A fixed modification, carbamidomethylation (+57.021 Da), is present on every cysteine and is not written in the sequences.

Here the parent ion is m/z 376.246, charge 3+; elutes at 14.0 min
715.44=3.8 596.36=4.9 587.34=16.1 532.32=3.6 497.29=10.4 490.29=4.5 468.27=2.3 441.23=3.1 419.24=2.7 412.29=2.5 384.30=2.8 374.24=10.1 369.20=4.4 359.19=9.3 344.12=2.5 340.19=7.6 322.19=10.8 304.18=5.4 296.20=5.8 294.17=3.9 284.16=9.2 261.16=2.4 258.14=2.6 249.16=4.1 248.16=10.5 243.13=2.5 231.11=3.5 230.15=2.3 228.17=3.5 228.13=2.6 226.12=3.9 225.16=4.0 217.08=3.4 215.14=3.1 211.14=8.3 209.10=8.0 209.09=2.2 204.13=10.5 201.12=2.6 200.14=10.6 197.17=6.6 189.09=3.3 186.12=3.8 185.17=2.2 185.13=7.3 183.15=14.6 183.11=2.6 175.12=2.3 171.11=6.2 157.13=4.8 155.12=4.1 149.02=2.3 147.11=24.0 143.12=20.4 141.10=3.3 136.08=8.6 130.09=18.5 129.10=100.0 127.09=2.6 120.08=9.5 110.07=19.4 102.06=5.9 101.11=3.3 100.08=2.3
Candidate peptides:
1) KLAVKPIETK, 0.99
Formula: C52H95N13O14
Calculated monoisotopic mass: 1125.7121 Da
Backbone bonds with an ion: 5 of 9
Precursor neutral mass: 1125.716 Da
Order not fixed by the main ion series: K1-V4, I7-E8
Matched peaks:
a(1): 101.11
imm(E): 102.06
y(1)-H2O: 129.10
y(1)-NH3: 130.09
y(1): 147.11
b(2)-NH3: 225.16
y(2)-H2O: 230.15
y(2): 248.16
y(5)(2+): 294.17
b(3)-NH3: 296.20
internal PIE: 340.19
y(3)-H2O: 359.19
a(4): 384.30
b(4): 412.29
internal PIET: 441.23
y(4): 490.29
y(5): 587.34
y(6): 715.44

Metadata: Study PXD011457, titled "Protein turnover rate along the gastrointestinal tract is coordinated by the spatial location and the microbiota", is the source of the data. The sample originates from Mus musculus. The sample: fraction: SAX fraction pH 11. Proteins were digested with trypsin. These are HCD spectra.